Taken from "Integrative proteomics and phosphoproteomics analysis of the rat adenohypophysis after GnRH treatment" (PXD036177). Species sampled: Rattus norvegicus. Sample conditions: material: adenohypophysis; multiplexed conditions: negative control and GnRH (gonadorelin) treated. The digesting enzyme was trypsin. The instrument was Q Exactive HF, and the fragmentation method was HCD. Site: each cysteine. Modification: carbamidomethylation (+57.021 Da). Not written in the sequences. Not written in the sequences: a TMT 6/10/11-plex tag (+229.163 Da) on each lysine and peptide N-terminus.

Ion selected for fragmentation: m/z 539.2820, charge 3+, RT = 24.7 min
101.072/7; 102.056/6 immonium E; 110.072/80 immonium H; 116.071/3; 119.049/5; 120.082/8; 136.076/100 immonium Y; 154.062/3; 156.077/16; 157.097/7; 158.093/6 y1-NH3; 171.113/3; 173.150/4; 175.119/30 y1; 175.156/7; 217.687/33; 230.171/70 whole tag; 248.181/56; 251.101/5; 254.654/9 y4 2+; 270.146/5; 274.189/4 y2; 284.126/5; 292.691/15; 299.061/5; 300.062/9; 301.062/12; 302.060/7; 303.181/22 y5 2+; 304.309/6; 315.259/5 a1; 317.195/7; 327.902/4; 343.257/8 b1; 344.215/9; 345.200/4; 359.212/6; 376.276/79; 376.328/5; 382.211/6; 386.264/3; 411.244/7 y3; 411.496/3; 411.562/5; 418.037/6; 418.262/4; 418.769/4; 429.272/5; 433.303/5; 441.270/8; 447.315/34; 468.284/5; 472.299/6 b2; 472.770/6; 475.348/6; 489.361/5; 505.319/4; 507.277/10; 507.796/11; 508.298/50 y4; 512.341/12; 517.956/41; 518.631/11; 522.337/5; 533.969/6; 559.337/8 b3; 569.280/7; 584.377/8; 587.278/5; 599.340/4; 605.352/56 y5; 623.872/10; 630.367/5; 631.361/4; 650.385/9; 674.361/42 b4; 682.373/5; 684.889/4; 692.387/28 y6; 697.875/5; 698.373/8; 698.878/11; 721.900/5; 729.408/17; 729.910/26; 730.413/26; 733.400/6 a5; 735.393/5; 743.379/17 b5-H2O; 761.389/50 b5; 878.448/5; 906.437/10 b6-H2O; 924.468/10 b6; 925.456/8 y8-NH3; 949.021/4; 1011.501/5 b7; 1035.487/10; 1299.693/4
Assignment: LESDSYSPPHVR
Reliability: 0.99
Mods: only the fixed ones; Theoretical neutral mass: 1614.8205 Da; Mass error: +2.3 ppm; Bonds covered: 11 of 11; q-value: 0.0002